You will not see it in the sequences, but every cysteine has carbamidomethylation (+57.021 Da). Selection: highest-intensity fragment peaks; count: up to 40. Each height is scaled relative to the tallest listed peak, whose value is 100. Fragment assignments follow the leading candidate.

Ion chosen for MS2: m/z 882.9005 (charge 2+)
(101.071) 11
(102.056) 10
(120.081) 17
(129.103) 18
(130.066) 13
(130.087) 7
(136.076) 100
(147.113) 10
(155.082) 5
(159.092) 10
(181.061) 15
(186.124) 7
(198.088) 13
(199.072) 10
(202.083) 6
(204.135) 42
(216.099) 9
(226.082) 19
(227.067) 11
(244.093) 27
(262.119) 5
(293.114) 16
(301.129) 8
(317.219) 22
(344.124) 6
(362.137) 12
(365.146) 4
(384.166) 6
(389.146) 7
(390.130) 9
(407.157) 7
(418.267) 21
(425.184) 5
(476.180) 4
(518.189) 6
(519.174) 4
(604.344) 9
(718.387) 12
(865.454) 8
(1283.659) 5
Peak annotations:
| m/z | ion |
|---|---|
| 147.113 | y1+ |
| 204.135 | y2+ |
| 317.219 | y3+ |
| 418.267 | y4+ |
| 604.344 | y5+ |
| 718.387 | y6+ |
| 865.454 | y7+ |
| 244.093 | b2+ |
| 407.157 | b3+ |
| 129.103 | y1-H2O+ |
| 130.087 | y1-NH3+ |
| 186.124 | y2-H2O+ |
| 226.082 | b2-H2O+ |
| 227.067 | b2-NH3+ |
| 389.146 | b3-H2O+ |
| 390.130 | b3-NH3+ |
| 518.189 | b4-H2O+ |
| 519.174 | b4-NH3+ |
| 101.071 | a1+ |
| 216.099 | a2+ |
| 202.083 | int. SN |
| 262.119 | int. FN |
| 293.114 | int. YE |
| 301.129 | int. NW |
| 365.146 | int. SNY |
| 425.184 | int. NYF |
| 102.056 | imm E |
| 120.081 | imm F |
| 136.076 | imm Y |
| 159.092 | imm W |
ID: QDYESNYFNWTLGK
Probability: 99%
Calculated monoisotopic mass: 1763.7791 Da | Matched intensity: 84% | Source protein: Uncharacterized protein (HMPREF9195_00473, A0AA87TFP1) | Protein positions: 46-59 | Measured neutral mass: 1763.786 Da | Residues whose order the peaks leave open: Q1-D2, E4-Y7

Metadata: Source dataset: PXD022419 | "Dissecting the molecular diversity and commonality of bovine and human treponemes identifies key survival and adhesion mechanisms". The sample: organism: Treponema sp. T19; material: cell pellet. The proteins had been digested by trypsin. Source instrument: Q Exactive.